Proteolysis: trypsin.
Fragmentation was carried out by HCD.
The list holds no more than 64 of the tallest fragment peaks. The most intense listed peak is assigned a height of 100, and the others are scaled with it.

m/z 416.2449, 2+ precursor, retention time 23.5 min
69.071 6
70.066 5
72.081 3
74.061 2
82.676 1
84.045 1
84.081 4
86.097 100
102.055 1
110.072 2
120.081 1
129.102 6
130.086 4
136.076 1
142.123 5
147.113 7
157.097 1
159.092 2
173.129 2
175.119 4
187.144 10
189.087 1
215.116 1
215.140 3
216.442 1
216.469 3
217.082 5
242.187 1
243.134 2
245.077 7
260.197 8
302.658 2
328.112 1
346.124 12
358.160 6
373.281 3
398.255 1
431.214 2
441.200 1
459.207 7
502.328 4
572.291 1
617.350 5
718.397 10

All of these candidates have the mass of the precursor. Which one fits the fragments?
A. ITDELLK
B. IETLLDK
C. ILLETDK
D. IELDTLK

Answer A: ITDELLK. How many b and y ions does each candidate match? 9 for A, 3 for B, 2 for C and 5 for D.

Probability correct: 0.99
Fragment assignments:
m/z 74.06: imm(T)
m/z 84.05: imm(E-H2O)
m/z 84.08: imm(K-NH3)
m/z 86.10: imm(L/I)
m/z 102.06: imm(E)
m/z 129.10: y_1-H2O
m/z 130.09: y_1-NH3
m/z 147.11: y_1
m/z 187.14: a_2
m/z 189.09: int. TD-CO
m/z 215.14: b_2
m/z 217.08: int. TD
m/z 242.19: y_2-H2O
m/z 243.13: int. EL
m/z 245.08: int. DE
m/z 260.20: y_2
m/z 328.11: int. TDE-H2O
m/z 346.12: int. TDE
m/z 358.16: int. DEL
m/z 373.28: y_3
m/z 431.21: a_4
m/z 441.20: b_4-H2O
m/z 459.21: b_4
m/z 502.33: y_4
m/z 572.29: b_5
m/z 617.35: y_5
m/z 718.40: y_6